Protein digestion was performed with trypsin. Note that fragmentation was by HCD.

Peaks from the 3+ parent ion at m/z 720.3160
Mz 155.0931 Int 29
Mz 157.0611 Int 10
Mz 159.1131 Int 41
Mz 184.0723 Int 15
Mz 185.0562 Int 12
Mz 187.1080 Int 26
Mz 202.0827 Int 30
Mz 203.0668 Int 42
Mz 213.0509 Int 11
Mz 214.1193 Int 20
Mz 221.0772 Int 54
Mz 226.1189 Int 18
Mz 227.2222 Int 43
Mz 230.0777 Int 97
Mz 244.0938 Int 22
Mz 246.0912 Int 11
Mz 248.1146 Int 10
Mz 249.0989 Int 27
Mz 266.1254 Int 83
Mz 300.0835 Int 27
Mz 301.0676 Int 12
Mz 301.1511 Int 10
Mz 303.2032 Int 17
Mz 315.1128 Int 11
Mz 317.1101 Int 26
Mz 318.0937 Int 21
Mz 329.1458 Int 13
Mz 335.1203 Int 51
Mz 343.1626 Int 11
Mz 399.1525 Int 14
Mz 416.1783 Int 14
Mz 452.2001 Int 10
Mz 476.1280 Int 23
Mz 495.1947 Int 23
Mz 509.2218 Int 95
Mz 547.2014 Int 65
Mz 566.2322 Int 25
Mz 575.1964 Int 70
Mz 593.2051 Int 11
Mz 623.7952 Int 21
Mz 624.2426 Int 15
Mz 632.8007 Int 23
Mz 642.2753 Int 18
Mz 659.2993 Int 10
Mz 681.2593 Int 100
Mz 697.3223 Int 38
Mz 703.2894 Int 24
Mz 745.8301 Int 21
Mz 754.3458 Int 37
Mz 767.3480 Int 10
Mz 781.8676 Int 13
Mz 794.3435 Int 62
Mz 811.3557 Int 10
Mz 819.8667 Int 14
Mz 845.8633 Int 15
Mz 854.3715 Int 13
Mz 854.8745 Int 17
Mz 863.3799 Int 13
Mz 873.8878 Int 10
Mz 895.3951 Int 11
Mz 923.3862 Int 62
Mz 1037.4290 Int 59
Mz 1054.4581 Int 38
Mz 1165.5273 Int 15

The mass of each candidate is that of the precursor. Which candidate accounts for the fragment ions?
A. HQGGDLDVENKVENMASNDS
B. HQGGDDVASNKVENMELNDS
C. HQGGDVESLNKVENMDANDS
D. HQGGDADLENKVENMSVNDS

D
Counting the matched b and y ions gives 4 for A, 4 for B, 6 for C and 15 for D.

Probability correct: 99%
Ions assigned:
- internal SV-CO, 159.1131
- internal SV, 187.1080
- internal ND-CO, 202.0827
- y2-H2O, 203.0668
- internal VN, 214.1193
- y2, 221.0772
- internal ND, 230.0777
- internal EN, 244.0938
- internal NM, 246.0912
- b2-H2O, 248.1146
- b2-NH3, 249.0989
- b2, 266.1254
- internal SVN, 301.1511
- y3-H2O, 317.1101
- y3-NH3, 318.0937
- internal VND, 329.1458
- y3, 335.1203
- internal VEN, 343.1626
- y4-H2O, 416.1783
- b5, 495.1947
- b6, 566.2322
- b12-H2O^2, 623.7952
- b12^2, 632.8007
- b7, 681.2593
- b13^2, 697.3223
- b14-NH3^2, 745.8301
- b14^2, 754.3458
- b8, 794.3435
- b15-NH3^2, 811.3557
- b15^2, 819.8667
- b16-H2O^2, 854.3715
- b16-NH3^2, 854.8745
- b16^2, 863.3799
- a9, 895.3951
- b9, 923.3862
- b10, 1037.4290
- b11, 1165.5273